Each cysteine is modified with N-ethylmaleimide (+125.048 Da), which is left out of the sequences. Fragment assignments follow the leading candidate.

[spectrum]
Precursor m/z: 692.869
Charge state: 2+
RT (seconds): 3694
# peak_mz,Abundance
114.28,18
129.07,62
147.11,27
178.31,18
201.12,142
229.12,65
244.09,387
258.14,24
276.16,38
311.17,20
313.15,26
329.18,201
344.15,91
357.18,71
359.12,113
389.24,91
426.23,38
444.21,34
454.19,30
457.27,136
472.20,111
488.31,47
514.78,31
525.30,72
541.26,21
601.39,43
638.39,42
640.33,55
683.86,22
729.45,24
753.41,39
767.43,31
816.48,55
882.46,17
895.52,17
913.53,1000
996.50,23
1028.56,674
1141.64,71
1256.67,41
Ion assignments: [(129.07, "b2"), (147.11, "y1"), (201.12, "DI-CO internal"), (229.12, "DI internal"), (244.09, "b3"), (258.14, "y2-H2O"), (276.16, "y2"), (313.15, "PSQ internal"), (329.18, "a4"), (344.15, "DID internal"), (357.18, "b4"), (389.24, "y3"), (426.23, "PSQL internal"), (444.21, "a5"), (454.19, "b5-H2O"), (457.27, "y8^2"), (472.20, "b5"), (488.31, "y4"), (514.78, "y9^2"), (525.30, "PSQLV internal"), (601.39, "y5"), (638.39, "PSQLVI internal"), (683.86, "precursor-H2O^2"), (729.45, "y6"), (816.48, "y7"), (895.52, "y8-H2O"), (913.53, "y8"), (996.50, "b10"), (1028.56, "y9"), (1141.64, "y10"), (1256.67, "y11")]
Putative peptide: GADIDPSQLVIEK 99%
Mods: none; Chemical formula: C60H101N15O22; Monoisotopic mass: 1383.7246 Da; Cleavages seen: 11 of 12

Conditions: Species in the dataset: Yarrowia lipolytica and Rhodotorula toruloides. Recorded for this sample: strain: IFO0880; material: cells; method: label-free data-dependent acquisition, Orbitrap Fusion Lumos. Peptides were generated by digestion with trypsin. Fragmentation method: HCD.